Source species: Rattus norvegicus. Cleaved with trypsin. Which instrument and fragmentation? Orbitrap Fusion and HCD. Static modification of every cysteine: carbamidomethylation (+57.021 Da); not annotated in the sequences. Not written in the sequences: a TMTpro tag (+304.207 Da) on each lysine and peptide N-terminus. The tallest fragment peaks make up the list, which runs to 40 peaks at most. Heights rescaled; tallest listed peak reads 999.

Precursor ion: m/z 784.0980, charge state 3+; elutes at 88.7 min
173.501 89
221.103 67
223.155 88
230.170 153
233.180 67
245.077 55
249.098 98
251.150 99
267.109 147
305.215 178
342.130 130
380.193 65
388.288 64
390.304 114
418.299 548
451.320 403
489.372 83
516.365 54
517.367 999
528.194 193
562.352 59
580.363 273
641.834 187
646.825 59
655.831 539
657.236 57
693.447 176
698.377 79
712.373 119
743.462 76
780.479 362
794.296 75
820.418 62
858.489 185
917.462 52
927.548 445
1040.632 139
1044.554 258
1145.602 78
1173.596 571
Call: LVPEDADEHLFSLEK (prob. 99%)
Elemental formula: C94[13C]14H170N20[15N]4O33; Calculated mass: 2349.2713 Da; Cleavages seen: 12 of 14; From protein: Putative glutathione-specific gamma-glutamylcyclotransferase 2 (Chac2, Q641Z5); Organism: Rattus norvegicus; Precursor neutral mass: 2349.272 Da; Order not fixed by the main ion series: P3-E4, A6-D7
Marked peaks:
internal-HL-28 223.16
internal-ED 245.08
internal-EH-18 249.10
internal-HL 251.15
internal-EH 267.11
intact tag 305.22
internal-PED 342.13
internal-EHL 380.19
a_1 390.30
b_1 418.30
y_1 451.32
a_2 489.37
b_2 517.37
internal-PEDAD 528.19
y_2-18 562.35
y_2 580.36
b_9-18(2+) 646.83
b_9(2+) 655.83
internal-PEDADE 657.24
y_3 693.45
b_10(2+) 712.37
b_4 743.46
y_4 780.48
b_12-18(2+) 820.42
b_5 858.49
y_13(2+) 917.46
y_5 927.55
y_6 1040.63
b_7 1044.55
a_8 1145.60
b_8 1173.60